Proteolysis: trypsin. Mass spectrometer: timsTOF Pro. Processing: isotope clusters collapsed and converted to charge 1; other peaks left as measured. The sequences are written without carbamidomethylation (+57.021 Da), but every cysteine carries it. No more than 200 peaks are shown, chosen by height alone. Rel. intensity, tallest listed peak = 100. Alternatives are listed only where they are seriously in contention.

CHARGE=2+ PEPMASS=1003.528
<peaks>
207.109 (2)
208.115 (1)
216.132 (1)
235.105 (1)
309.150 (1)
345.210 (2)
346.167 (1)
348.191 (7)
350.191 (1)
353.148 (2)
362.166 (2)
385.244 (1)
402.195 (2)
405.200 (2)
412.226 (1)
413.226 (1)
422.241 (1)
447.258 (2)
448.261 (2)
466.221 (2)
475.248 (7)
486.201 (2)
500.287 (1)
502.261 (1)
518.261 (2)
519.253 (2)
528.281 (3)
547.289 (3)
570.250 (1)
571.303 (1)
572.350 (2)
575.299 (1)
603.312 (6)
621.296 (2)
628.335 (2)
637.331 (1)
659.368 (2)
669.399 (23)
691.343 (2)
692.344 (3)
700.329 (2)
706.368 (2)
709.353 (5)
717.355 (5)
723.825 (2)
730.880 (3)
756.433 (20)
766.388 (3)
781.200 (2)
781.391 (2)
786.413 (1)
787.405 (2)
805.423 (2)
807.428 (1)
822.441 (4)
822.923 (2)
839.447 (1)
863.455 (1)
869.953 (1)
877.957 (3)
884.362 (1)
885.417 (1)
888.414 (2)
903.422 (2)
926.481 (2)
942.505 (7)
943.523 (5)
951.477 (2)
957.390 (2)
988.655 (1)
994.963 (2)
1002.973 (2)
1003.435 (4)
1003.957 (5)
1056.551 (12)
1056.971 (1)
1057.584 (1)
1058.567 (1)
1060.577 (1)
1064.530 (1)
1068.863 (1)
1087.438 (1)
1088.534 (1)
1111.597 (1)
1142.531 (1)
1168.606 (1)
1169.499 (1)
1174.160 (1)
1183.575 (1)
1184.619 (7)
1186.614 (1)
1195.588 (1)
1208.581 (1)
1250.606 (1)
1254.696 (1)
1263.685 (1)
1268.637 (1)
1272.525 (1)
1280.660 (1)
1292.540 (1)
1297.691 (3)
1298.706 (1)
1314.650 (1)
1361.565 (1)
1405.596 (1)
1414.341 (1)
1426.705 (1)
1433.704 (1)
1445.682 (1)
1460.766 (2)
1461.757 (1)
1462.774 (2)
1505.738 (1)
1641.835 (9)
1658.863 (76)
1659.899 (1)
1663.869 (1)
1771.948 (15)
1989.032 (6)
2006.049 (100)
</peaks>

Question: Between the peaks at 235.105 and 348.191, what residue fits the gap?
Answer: Observed 113.086, residue mass 113.084, matched to leucine or isoleucine (L/I).

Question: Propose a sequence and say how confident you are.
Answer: AYLPTYLQNWSPARPTK, probability 99%

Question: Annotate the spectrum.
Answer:
- precursor, 2006.049
- y14, 1658.863
- y6, 669.399
- y7, 756.433
- y15, 1771.948
- y9, 1056.551
- y14-NH3, 1641.835
- y10, 1184.619
- y8, 942.505
- b3, 348.191
- internal PTYLQ, 603.312
- internal PTYLQN, 717.355
- b6, 709.353
- b7, 822.441
- y15-NH3^2, 877.957
- y12^2, 730.880
- b5-H2O, 528.281
- y11, 1297.691
- y5, 572.350
- b6-H2O, 691.343
- y3, 345.210
- b14-NH3^2, 822.923
- a2, 207.109
- internal YLQN, 519.253
- y12, 1460.766
- b2, 235.105
- y12+i, 1461.757
- b9, 1064.530
- internal SPAR, 412.226
- b13, 1505.738
- b10, 1250.606
- y11-NH3, 1280.660

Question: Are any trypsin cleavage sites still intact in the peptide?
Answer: None present.

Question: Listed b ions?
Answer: b2, b3, b6, b7, b9, b10 and b13.

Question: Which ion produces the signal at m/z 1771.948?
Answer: mz=1771.948; ion=y15; description=the last 15 residues (LPTYLQNWSPARPTK), charge 1+